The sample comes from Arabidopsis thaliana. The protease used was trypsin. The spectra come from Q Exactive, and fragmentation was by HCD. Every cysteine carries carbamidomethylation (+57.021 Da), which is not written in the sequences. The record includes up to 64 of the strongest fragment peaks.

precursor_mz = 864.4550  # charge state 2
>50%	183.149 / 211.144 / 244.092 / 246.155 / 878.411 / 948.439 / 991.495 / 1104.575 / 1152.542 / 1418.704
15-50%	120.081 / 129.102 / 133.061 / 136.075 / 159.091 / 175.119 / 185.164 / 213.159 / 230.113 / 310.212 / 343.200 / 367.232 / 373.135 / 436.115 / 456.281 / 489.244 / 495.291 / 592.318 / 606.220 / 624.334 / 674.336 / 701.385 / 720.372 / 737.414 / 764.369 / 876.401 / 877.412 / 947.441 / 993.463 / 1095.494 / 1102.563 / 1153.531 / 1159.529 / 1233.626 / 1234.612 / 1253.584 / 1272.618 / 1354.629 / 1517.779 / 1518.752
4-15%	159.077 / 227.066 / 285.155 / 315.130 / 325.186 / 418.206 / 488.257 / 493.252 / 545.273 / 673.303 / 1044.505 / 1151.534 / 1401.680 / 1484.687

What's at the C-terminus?
R, arginine.

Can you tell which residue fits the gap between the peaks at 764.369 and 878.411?
Measured gap 114.042 versus residue mass 114.043: a match to asparagine (N).

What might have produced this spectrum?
{"PIVGQEILNGDVGGGFR": "99%"}

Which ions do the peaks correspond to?
120.081 = Imm-F, 175.119 = y1+, 183.149 = a2+, 185.164 = int IV-CO, 211.144 = b2+, 213.159 = int IV, 285.155 = int VGQ, 310.212 = b3+, 315.130 = int GQE, 367.232 = b4+, 493.252 = y5+, 495.291 = b5+, 592.318 = y6+, 624.334 = b6+, 737.414 = b7+, 764.369 = y8+, 878.411 = y9+, 991.495 = y10+, 1104.575 = y11+, 1233.626 = y12+, 1401.680 = y14-NH3+, 1418.704 = y14+, 1517.779 = y15+

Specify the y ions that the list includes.
y1, y5, y6, y8, y9, y10, y11, y12, y14 and y15.

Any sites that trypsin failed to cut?
No, none.

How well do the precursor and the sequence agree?
That is an error of -2.8 ppm, since the calculated m/z is 864.4574.

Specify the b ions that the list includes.
b2, b3, b4, b5, b6 and b7.